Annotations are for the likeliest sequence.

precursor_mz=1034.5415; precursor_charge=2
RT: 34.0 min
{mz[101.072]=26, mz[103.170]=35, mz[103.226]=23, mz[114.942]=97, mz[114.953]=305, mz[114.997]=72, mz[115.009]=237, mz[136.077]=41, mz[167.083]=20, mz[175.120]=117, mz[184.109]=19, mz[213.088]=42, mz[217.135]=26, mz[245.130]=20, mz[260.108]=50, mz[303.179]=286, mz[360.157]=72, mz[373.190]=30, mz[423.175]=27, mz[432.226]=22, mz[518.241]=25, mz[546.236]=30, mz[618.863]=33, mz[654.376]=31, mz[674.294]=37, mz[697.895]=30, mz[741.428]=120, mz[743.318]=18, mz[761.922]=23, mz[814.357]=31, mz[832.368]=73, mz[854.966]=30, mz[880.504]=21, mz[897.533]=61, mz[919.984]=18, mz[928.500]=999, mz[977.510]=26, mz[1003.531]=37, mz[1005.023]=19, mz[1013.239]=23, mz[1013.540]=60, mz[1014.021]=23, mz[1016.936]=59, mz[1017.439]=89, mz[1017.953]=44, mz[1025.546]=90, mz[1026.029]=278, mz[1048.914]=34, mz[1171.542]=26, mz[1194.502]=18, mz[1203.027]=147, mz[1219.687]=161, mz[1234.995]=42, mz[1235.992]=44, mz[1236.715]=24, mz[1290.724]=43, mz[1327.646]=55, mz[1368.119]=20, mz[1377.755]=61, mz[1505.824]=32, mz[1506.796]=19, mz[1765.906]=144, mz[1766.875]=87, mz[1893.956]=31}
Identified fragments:
928.500 y15++
303.179 y2
1026.029 prec-NH3++
1219.687 y10-NH3
1765.906 b15
741.428 y6
175.120 y1
1025.546 prec-H2O++
832.368 b7
360.157 b3
897.533 y7
1377.755 y12-NH3
1327.646 b11
1290.724 y11-NH3
213.088 b2
674.294 b5
618.863 y10++
1505.824 y13-NH3
1893.956 b16
654.376 y11++
814.357 b7-H2O
697.895 y12++
546.236 b4
854.966 y14++
101.072 Imm-Q
977.510 y16-NH3++
1171.542 b10
518.241 a4
1236.715 y10
761.922 y13++
432.226 y3
880.504 y7-NH3
919.984 y15-NH3++
743.318 b6-H2O
Hits:
1) PDFWQSAPLERPVIEQR (prob. 99%)
Molecular formula: C94H142N26O27
Intensity explained: 64%
Bond coverage: 11 of 16
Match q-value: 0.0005
Stretches of unproven order: P1-D2, P8-E10, P12-I14

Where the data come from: The sample analysed here came from Acididesulfobacillus acetoxydans. Conditions of this sample: strain: DSM 29876; material: cells; medium: anoxic basal medium with glycerol and yeast extract; time: mid-exponential phase; treatment: sulfate as electron acceptor (20 mM sulfate). The digesting enzyme was trypsin. The peptide ions were fragmented by HCD; the mass spectrometer was Orbitrap Exploris 480.